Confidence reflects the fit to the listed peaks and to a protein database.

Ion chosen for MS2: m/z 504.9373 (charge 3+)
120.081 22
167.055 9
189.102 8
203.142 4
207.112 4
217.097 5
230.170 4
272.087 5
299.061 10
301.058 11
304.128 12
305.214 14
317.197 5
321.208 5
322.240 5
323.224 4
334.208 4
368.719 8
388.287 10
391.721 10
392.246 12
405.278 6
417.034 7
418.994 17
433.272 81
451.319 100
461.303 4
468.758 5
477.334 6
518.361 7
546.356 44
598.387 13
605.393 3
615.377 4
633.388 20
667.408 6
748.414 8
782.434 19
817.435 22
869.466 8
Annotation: 451.319 y1, 433.272 b1, 546.356 b2, 120.081 immonium F, 817.435 b5-H3PO4, 633.388 b3, 782.434 y4-H3PO4, 305.214 cleaved tag, 598.387 y2, 391.721 y4-H3PO4 2+, 869.466 y5-H3PO4, 748.414 b4, 518.361 a2, 667.408 y3-H3PO4, 405.278 a1, 615.377 b3-H2O, 334.208 y3-H3PO4 2+, 605.393 a3
Candidate peptides:
#1 [TMTpro]-QLSDS[Phospho]FK[TMTpro] (99%)
Mods: a TMTpro tag on the N-terminus, phosphorylation on S5 and a TMTpro tag on K7
Elemental formula: C52[13C]14H108N11[15N]4O22P
Precursor mass error: +1.2 ppm
Cleavages seen: 6 of 6
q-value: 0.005
Neutral mass: 1511.790 Da
Residues the ladder does not order: none

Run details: Conditions of this sample: fraction: 1. Cleaved with trypsin. For these spectra the fragmentation method was HCD.